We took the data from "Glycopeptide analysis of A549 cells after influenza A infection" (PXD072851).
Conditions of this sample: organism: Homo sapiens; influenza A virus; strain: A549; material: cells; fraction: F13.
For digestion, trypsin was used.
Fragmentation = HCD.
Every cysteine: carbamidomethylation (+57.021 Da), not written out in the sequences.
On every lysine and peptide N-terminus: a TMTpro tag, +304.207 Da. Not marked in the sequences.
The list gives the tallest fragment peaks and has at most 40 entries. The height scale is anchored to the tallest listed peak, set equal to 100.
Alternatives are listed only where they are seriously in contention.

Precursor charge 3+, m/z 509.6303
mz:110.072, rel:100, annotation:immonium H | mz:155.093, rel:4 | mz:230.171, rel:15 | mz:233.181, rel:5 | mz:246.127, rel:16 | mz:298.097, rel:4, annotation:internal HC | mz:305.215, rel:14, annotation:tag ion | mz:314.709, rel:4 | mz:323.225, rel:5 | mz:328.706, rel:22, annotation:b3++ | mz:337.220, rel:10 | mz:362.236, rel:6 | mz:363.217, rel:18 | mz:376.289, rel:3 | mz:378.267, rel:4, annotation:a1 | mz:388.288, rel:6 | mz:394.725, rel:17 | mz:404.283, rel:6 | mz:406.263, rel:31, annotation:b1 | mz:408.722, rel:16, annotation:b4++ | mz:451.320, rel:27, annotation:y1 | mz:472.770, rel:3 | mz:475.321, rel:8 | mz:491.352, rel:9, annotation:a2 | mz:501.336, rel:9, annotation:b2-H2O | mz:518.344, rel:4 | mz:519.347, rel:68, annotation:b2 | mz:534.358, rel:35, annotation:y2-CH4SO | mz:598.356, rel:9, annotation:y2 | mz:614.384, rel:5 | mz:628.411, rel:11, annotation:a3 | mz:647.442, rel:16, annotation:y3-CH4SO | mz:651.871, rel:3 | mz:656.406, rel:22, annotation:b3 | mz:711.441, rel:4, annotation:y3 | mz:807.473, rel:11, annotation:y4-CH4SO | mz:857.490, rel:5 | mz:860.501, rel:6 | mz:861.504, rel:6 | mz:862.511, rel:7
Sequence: TLHCLM(ox)K (high)
Elemental formula: C54[13C]14H117N13[15N]4O17S2
Monoisotopic mass: 1525.8606 Da
Matched intensity: 72%
Bonds covered: 6 of 6
Protein's organism: Homo sapiens
Observed mass: 1525.869 Da